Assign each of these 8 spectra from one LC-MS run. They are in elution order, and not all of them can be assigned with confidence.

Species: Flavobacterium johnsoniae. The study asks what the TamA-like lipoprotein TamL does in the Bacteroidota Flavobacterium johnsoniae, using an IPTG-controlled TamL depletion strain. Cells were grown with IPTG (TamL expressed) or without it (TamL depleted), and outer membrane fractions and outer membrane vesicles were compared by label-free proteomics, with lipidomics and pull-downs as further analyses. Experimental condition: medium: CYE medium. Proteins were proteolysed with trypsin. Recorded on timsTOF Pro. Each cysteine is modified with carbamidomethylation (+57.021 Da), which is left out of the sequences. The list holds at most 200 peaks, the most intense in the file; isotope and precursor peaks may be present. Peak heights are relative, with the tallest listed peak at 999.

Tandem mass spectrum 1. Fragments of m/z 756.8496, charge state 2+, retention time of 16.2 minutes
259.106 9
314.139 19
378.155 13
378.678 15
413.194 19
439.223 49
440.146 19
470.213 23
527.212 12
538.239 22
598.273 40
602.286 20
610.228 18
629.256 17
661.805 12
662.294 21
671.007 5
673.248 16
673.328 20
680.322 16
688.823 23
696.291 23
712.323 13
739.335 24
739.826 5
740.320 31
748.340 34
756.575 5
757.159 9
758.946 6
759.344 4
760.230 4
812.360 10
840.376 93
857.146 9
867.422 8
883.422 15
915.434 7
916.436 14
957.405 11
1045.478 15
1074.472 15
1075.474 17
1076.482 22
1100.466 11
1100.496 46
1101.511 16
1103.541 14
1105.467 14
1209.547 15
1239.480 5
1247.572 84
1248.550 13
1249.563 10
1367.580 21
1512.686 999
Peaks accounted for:
y3 +YEK: 439.223
y4 +Y: 602.286
y5 +A: 673.328
y7 +NQ: 915.434
y9 +GQ: 1100.496
y10 +F: 1247.572
b3 +HQF: 413.194
b4 +G: 470.213
b5 +Q: 598.273
b6 +N: 712.323
b7 +Q: 840.376
b9 +AY: 1074.472
precursor-NH3^2+: 748.340
precursor: 1512.686
internal-AYYE: 527.212
b9 13C: 1075.474
b9 13C2: 1076.482
Candidates:
1) HQFGQNQAYYEK (0.99)
Formula: C68H93N19O21
Explained intensity: 74%
Bonds covered: 8 of 11
Neutral mass: 1511.685 Da
Order taken from the database: H1-Q2, Y10-K12

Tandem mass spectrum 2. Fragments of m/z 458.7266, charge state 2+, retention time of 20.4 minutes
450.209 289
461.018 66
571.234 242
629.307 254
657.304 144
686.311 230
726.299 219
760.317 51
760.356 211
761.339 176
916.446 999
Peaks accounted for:
y5: 629.307
y6 +M: 760.356
precursor-NH3^2+: 450.209
precursor: 916.446
Candidates:
1) RMSYFGR (0.90)
Formula: C40H61N13O10S
Explained intensity: 61%
Bonds covered: 2 of 6
Species: Flavobacterium johnsoniae
Neutral mass: 915.439 Da
Order taken from the database: S3-R7

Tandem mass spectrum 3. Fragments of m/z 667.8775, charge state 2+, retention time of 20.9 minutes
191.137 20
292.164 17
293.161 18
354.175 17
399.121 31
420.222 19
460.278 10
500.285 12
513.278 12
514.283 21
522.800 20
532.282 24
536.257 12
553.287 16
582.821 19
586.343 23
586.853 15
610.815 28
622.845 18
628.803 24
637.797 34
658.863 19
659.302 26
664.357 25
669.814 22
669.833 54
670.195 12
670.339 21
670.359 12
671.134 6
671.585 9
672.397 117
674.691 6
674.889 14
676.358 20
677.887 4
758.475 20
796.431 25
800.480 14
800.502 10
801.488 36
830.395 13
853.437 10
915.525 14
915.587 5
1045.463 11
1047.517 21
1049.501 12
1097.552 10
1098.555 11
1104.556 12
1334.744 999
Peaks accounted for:
y6: 672.397
y7 +K: 800.502
y8 +D: 915.525
y10^2+ +KQ: 586.343
b2 +YK: 292.164
b3 +Q: 420.222
b7-NH3: 830.395
precursor-H2O^2+: 658.863
precursor: 1334.744
Candidates:
1) YKQDKPSLSLR (0.90)
Formula: C59H99N17O18
Explained intensity: 62%
Bonds covered: 5 of 10
Neutral mass: 1333.740 Da
Order taken from the database: P6-R11

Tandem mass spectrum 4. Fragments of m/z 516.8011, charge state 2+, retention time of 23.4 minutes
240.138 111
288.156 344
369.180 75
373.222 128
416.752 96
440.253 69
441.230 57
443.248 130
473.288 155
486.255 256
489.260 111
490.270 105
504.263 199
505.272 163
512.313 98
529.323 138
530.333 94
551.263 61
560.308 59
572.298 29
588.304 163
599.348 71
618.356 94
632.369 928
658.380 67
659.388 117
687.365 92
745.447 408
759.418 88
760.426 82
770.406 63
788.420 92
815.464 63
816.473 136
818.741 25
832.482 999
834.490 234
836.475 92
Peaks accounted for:
y4: 504.263
y5 +K: 632.369
y6 +L: 745.447
y6^2+: 373.222
y7 +S: 832.482
y8^2+ +L: 473.288
b3 +SLS: 288.156
b6 +LKE: 658.380
y4-H2O: 486.255
y7-NH3: 815.464
b5-NH3: 512.313
b7-NH3: 770.406
Candidates:
1) SLSLKEEVK (0.99)
Formula: C45H81N11O16
Explained intensity: 59%
Bonds covered: 6 of 8
Neutral mass: 1031.588 Da
Order taken from the database: E7-K9

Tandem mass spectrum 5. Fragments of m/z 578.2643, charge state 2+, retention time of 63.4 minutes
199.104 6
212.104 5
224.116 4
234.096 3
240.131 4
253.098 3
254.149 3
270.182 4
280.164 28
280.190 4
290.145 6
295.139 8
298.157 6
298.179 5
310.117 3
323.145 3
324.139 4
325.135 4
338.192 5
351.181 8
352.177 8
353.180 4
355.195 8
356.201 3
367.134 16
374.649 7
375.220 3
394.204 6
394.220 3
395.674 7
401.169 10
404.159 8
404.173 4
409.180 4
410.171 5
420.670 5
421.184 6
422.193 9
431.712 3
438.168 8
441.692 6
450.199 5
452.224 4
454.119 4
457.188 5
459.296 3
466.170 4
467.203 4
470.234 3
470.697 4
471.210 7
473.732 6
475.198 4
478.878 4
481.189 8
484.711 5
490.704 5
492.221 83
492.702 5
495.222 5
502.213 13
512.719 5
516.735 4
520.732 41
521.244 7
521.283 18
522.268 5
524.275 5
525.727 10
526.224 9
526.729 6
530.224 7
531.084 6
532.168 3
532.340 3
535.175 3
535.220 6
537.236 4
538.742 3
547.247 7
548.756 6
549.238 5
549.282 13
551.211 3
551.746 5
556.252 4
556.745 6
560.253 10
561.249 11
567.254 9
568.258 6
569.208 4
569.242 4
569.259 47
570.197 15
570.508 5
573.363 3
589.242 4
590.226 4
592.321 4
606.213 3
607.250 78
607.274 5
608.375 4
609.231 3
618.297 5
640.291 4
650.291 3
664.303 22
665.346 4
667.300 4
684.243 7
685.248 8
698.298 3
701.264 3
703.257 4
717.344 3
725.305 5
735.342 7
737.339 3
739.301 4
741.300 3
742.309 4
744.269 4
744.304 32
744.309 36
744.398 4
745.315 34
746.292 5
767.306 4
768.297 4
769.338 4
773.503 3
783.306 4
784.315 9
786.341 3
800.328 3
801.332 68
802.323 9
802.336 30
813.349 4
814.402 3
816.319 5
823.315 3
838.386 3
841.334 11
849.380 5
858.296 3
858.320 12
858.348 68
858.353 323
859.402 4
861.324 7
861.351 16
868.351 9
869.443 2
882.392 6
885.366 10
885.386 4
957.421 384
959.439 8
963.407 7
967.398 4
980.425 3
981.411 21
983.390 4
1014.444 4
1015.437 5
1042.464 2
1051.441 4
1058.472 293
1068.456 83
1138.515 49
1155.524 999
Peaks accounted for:
y3 +M(ox)DK: 409.180
y7: 858.353
y8 +V: 957.421
b2 +TP: 199.104
b3 +V: 298.179
y6-H2O: 739.301
y7-NH3: 841.334
b3-H2O: 280.164
a3: 270.182
precursor-H2O^2+: 569.259
internal-TFSN: 450.199
Candidates:
1) TPVTFSNM(ox)DK (0.60)
2) another sequence or form (0.40)
Neutral mass: 1154.514 Da

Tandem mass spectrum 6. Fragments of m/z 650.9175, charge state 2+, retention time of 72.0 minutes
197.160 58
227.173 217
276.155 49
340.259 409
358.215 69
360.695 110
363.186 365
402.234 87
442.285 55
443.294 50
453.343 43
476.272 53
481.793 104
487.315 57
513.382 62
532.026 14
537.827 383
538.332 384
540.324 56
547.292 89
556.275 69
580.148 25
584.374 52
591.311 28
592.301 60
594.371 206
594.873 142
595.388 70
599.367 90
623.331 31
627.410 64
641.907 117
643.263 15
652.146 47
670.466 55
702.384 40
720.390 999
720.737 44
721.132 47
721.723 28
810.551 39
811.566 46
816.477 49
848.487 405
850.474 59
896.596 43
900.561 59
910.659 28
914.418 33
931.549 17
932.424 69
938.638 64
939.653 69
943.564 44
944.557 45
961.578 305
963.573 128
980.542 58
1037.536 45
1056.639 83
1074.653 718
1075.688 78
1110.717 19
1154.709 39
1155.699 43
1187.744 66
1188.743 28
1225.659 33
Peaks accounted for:
y2 +EK: 276.155
y3 +S: 363.186
y4 +I: 476.272
y5 +F: 623.331
y6 +P: 720.390
y6^2+: 360.695
y7 +K: 848.487
y8 +L: 961.578
y9 +L: 1074.653
y9^2+: 537.827
y10 +L: 1187.744
y10^2+: 594.371
b2 +LL: 227.173
b3 +L: 340.259
b4 +L: 453.343
b8: 938.638
b10 +SE: 1154.709
y6-H2O: 702.384
y8-H2O: 943.564
y8-NH3: 944.557
y9-H2O: 1056.639
precursor-H2O^2+: 641.907
y9^2+ 13C: 538.332
y10^2+ 13C: 594.873
y10 13C: 1188.743
Candidates:
1) LLLLKPFISEK (0.99)
Formula: C64H109N13O15
Explained intensity: 70%
Bonds covered: 10 of 10
Species: Flavobacterium johnsoniae
Neutral mass: 1299.820 Da
Order taken from the database: none

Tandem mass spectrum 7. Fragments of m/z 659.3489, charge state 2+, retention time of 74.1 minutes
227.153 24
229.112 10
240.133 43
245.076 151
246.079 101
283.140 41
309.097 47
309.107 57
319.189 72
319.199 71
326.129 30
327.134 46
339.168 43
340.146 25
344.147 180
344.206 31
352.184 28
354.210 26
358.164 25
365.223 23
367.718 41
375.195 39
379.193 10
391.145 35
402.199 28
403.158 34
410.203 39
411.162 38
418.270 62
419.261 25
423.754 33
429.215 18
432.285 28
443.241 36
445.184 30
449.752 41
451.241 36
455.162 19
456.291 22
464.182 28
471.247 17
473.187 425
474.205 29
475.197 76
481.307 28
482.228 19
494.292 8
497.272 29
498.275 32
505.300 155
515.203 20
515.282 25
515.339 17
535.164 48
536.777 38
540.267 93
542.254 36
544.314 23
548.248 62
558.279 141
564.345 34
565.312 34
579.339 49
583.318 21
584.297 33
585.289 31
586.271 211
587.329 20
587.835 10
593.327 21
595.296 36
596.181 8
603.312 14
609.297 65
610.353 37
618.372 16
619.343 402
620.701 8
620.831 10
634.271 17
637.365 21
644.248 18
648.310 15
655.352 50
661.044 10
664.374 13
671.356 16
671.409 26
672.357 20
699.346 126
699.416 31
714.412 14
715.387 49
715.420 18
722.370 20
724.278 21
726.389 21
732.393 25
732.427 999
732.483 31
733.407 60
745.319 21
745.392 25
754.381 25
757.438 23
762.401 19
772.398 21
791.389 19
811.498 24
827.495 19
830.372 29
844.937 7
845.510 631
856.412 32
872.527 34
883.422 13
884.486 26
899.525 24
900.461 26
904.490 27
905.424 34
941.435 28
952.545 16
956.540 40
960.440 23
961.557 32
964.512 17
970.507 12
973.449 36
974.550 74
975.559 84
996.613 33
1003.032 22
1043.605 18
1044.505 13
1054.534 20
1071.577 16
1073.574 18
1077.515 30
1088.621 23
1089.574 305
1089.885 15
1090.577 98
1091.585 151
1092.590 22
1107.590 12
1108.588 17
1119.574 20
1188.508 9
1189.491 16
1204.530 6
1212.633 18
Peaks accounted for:
y3 +TAK: 319.199
y4 +V: 418.270
y5 +S: 505.300
y6 +N: 619.343
y7 +L: 732.427
y8 +I: 845.510
y9 +E: 974.550
y10 +D: 1089.574
b3 +DID: 344.147
b4 +E: 473.187
b5 +I: 586.271
b6 +L: 699.346
y7-H2O: 714.412
y7-NH3: 715.387
y8-H2O: 827.495
y9-H2O: 956.540
y10-H2O: 1071.577
y10-NH3^2+: 536.777
y11-NH3^2+: 593.327
b3-H2O: 326.129
b8-NH3: 883.422
a5: 558.279
internal-DE: 245.076
internal-IDE: 358.164
internal-NSVT: 402.199
internal-IDEI: 471.247
y9 13C: 975.559
y10 13C: 1090.577
Candidates:
1) DIDEILNSVTAK (0.99)
Formula: C56H96N14O22
Explained intensity: 55%
Bonds covered: 8 of 11
Neutral mass: 1316.683 Da
Order taken from the database: D1-I2, T10-K12

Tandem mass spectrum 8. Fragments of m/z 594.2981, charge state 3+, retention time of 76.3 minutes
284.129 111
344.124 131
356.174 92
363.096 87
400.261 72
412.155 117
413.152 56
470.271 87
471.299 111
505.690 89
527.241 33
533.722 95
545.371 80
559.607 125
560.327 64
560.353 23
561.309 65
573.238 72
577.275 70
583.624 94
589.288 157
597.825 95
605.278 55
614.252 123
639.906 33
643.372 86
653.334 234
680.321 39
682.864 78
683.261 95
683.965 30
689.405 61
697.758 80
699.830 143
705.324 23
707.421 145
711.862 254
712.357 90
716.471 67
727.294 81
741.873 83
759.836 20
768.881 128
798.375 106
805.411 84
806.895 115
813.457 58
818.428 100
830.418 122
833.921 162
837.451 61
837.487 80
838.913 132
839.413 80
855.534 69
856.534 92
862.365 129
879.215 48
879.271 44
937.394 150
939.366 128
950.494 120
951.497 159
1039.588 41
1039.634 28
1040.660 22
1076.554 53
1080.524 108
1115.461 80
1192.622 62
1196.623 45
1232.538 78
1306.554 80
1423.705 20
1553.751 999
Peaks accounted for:
y8: 950.494
y10 +LE: 1192.622
y12^2+ +TE: 711.862
y13 +M: 1553.751
y14^2+ +I: 833.921
y6-H2O: 689.405
b13-NH3^2+: 759.836
Candidates:
1) NIMTELENEFGKEVK (0.90)
Formula: C77H125N19O27S
Explained intensity: 22%
Bonds covered: 5 of 14
Species: Flavobacterium johnsoniae
Neutral mass: 1779.872 Da
Order taken from the database: T4-E5, L6-E7, N8-K15